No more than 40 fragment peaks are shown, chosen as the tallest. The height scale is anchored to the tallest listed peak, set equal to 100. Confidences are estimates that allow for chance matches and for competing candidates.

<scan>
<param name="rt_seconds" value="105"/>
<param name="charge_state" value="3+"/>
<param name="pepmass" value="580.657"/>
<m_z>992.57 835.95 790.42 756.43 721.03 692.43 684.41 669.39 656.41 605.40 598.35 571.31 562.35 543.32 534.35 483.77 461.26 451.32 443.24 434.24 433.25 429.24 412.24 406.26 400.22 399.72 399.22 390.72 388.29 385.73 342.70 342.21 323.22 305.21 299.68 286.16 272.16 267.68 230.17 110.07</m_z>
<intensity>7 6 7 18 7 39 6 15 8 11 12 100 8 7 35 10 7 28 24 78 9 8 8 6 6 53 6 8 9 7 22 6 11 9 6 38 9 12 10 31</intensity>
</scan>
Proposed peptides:
  (tmtpro)-EHINSVSAM(ox)K(tmtpro) | 0.99
Molecular formula: C62[13C]14H128N16[15N]4O23S
Matched intensity: 81%
Bond coverage: 8 of 9
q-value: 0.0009
Protein: Cytoplasmic dynein 1 heavy chain 1 (DYNC1H1, Q14204)
Position in protein: 1499-1508
Species: Homo sapiens
Interpreted peaks:
* 571.31 = b2
* 434.24 = b5-H2O(2+)
* 399.72 = b4(2+)
* 692.43 = y4-CH4SO
* 286.16 = b2(2+)
* 534.35 = y2-CH4SO
* 110.07 = H immonium
* 451.32 = y1
* 443.24 = b5(2+)
* 342.70 = b3(2+)
* 756.43 = y4
* 669.39 = y3
* 598.35 = y2
* 605.40 = y3-CH4SO
* 483.77 = b6-H2O(2+)
* 305.21 = cleaved tag
* 656.41 = a3
* 390.72 = b4-H2O(2+)
* 992.57 = y7-CH4SO
* 543.32 = a2
* 684.41 = b3
* 299.68 = y2(2+)
* 406.26 = a1

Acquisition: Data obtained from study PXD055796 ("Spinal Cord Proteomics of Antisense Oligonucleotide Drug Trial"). The biological source of the sample is Homo sapiens. Sample conditions: run type: fraction series; material: spinal cord tissue; extract: high-pH reversed-phase peptide fraction; fraction: 86. Digestion: trypsin. For these measurements the instrument was Orbitrap Astral and fragmentation was done by HCD.